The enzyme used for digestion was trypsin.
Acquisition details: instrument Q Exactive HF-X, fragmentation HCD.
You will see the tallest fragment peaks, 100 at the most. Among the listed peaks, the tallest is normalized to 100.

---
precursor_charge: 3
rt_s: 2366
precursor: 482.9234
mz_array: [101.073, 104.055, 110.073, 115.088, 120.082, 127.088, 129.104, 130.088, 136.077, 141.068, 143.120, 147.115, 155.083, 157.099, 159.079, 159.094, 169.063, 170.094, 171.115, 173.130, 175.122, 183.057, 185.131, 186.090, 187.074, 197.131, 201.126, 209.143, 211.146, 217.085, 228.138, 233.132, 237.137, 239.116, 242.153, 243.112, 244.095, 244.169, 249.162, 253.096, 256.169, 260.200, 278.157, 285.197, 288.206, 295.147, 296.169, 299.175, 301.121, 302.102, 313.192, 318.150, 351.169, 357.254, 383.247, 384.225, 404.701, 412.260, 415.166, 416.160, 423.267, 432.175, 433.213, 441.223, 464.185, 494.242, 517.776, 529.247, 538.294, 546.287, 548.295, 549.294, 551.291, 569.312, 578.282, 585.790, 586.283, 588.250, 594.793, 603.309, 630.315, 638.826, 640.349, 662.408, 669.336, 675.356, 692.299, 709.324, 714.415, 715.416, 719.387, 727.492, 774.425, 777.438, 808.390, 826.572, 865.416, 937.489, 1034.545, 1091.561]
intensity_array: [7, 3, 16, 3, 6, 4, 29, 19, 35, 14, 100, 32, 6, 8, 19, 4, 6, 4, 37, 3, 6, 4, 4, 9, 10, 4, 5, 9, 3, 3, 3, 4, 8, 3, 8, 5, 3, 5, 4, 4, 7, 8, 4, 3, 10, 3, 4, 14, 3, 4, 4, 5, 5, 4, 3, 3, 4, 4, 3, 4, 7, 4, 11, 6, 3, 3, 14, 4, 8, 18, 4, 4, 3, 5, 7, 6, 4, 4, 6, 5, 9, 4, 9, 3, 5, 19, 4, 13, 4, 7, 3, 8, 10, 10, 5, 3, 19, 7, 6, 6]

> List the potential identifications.
AVANGPYVHDYLK
Posterior probability: 0.99

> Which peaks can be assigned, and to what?
y1 147.115; y2 260.200; y3 423.267; y4 538.294; y5 675.356; y6 774.425; y7 937.489; y8 1034.545; y8++ 517.776; y9 1091.561; y9++ 546.287; y10++ 603.309; y11++ 638.826; b2 171.115; b3 242.153; y1-H2O 129.104; y1-NH3 130.088; y10-NH3++ 594.793; y11-NH3++ 630.315; a2 143.120; GP-CO internal 127.088; GP internal 155.083; AN internal 186.090; VH-CO internal 209.143; VH internal 237.137; ANG internal 243.112; HD internal 253.096; GPY internal 318.150; HDY internal 416.160; HDYL internal 529.247; H immonium 110.073; Y immonium 136.077
Likely co-fragmented peptide: YGDQIDIAADHVK/3 at m/z 482.25, with y3 383.247; b4 464.185; y5 569.312; y6 640.349; b6 692.299